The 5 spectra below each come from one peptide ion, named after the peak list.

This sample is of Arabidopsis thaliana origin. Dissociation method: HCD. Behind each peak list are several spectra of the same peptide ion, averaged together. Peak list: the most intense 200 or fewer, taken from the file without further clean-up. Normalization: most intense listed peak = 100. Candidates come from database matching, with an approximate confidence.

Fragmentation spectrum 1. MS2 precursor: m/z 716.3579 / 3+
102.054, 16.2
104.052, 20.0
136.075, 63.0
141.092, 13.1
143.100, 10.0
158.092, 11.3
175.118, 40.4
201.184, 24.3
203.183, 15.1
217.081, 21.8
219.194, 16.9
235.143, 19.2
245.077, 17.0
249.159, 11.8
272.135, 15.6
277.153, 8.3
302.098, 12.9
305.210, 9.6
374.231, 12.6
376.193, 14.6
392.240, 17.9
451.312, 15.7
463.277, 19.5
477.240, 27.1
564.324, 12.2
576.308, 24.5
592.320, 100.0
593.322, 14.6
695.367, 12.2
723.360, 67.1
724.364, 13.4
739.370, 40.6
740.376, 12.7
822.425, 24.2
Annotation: y(1)+ 175.118, y(3)+ 376.193, y(4)+ 477.240, y(5)+ 576.308, y(6)+ 739.370, b(1)+ 392.240, b(2)+ 463.277, b(3)+ 592.320, b(4)+ 723.360, b(5)+ 822.425, y(1)-NH3+ 158.092, y(2)-NH3+ 272.135, a(3)+ 564.324, a(4)+ 695.367, int(TD) 217.081, int(DE) 245.077, int(IY-CO) 249.159, int(IY) 277.153, int(DEG) 302.098, imm. E 102.054, imm. M 104.052, imm. Y 136.075, cleaved tag 305.210, b(3)+ 13C 593.322, b(4)+ 13C 724.364, y(6)+ 13C 740.376
Sequences that fit:
1. [iTRAQ8plex]-SAEMVTDEGAIYVTSNR (99%)

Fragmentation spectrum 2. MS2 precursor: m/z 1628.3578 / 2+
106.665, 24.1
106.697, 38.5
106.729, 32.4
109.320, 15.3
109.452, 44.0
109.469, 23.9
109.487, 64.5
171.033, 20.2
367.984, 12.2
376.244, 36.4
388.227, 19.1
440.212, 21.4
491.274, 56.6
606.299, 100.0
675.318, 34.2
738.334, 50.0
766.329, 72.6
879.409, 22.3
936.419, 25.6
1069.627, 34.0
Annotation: y(3)+ 388.227, y(10)+ 1069.627, b(1)+ 376.244, b(2)+ 491.274, b(3)+ 606.299, b(4)+ 766.329, b(5)+ 879.409, a(4)+ 738.334, int(PEGGV) 440.212
Sequences that fit:
1. [iTRAQ8plex]-ADDC[Carbamidomethyl]IGPEVESLVASLPEGGVLLLENVR (90%)

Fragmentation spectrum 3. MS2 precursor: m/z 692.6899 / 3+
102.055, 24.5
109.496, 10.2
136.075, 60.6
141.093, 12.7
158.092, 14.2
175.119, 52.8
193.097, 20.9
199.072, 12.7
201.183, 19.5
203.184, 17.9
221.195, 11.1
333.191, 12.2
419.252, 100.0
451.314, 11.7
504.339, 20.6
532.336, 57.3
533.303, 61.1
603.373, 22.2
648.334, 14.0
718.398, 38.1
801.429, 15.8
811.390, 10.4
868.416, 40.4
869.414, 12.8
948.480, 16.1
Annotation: y(1)+ 175.119, y(3)+ 333.191, y(5)+ 533.303, y(6)+ 648.334, y(7)+ 811.390, y(8)+ 868.416, b(1)+ 419.252, b(2)+ 532.336, b(3)+ 603.373, b(4)+ 718.398, b(6)+ 948.480, y(1)-NH3+ 158.092, b(5)-H2O+ 801.429, a(2)+ 504.339, imm. E 102.055, imm. Y 136.075, y(8)+ 13C 869.414
Sequences that fit:
1. [iTRAQ8plex]-NIADTEFLGYDSLSAR (99%)

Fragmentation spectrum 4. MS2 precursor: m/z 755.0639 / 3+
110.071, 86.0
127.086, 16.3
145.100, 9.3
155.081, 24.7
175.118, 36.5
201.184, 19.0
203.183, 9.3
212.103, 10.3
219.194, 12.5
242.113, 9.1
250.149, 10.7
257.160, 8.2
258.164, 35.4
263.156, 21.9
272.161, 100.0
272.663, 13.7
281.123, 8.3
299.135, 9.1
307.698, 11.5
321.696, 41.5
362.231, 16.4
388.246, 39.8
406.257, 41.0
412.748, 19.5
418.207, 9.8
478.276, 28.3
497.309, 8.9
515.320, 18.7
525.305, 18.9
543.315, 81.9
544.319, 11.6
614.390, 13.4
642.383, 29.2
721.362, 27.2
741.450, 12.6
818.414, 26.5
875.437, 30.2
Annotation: y(1)+ 175.118, y(4)+ 478.276, y(7)+ 721.362, y(8)+ 818.414, y(9)+ 875.437, b(1)+ 406.257, b(2)+ 543.315, b(2)++ 272.161, b(3)+ 642.383, b(3)++ 321.696, b(4)+ 741.450, y(2)-NH3+ 257.160, b(2)-H2O+ 525.305, b(2)-H2O++ 263.156, b(4)-H2O++ 362.231, b(5)-H2O++ 412.748, a(2)+ 515.320, a(3)+ 614.390, int(PG-CO) 127.086, int(PG) 155.081, int(GPG) 212.103, int(PGS) 242.113, int(PGSG) 299.135, imm. H 110.071, b(2)++ 13C 272.663, b(2)+ 13C 544.319
Sequences that fit:
1. [iTRAQ8plex]-THVVTTPGSGFGPGGEGFVR (90%)

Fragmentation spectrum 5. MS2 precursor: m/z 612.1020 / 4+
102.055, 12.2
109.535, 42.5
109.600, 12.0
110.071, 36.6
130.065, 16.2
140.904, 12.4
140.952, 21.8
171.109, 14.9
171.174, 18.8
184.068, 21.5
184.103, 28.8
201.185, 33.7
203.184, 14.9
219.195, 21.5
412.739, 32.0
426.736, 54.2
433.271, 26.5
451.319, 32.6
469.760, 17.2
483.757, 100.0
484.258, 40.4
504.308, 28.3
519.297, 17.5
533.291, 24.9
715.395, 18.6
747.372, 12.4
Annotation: y(1)+ 451.319, b(1)+ 433.271, b(2)+ 504.308, b(6)++ 426.736, b(7)++ 483.757, b(8)++ 533.291, imm. E 102.055, imm. H 110.071, b(7)++ 13C 484.258
Sequences that fit:
1. [iTRAQ8plex]-QAPGGHNVIWGLFEALK[iTRAQ8plex] (90%)